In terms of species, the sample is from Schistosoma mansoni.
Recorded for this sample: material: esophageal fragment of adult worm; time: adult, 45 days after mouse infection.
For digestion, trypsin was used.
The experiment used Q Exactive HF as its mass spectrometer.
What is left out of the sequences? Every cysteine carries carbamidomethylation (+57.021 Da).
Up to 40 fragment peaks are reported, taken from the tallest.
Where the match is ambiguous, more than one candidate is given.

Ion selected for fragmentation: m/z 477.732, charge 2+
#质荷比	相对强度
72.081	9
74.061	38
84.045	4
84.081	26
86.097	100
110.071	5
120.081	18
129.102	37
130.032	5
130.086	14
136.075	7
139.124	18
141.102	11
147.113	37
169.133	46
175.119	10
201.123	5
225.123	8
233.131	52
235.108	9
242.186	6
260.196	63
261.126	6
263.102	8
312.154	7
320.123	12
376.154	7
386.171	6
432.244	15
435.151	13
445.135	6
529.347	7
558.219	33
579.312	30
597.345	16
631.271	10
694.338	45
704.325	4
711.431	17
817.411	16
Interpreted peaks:
  147.113 y1
  260.196 y2
  432.244 y4
  579.312 y5
  694.338 y6
  261.126 b2
  376.154 b3
  129.102 y1-H2O
  130.086 y1-NH3
  242.186 y2-H2O
  312.154 b3-CH4SO
  631.271 b6-CH4SO
  233.131 a2
  235.108 int DF-CO
  263.102 int DF
  320.123 int DFG
  435.151 int DFGD
  84.081 imm K-NH3
  86.097 imm L/I
  120.081 imm F
Hits:
1) M[+15.9949]IDFGDLK, 99%
PTMs: oxidation on M1 | Calculated mass: 953.4528 Da | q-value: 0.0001 | Protein match: Elongation factor 1-beta, putative (A0A3Q0KDY8) | Protein positions: 1-8 | Order taken from the database: M1-I2, G5-D6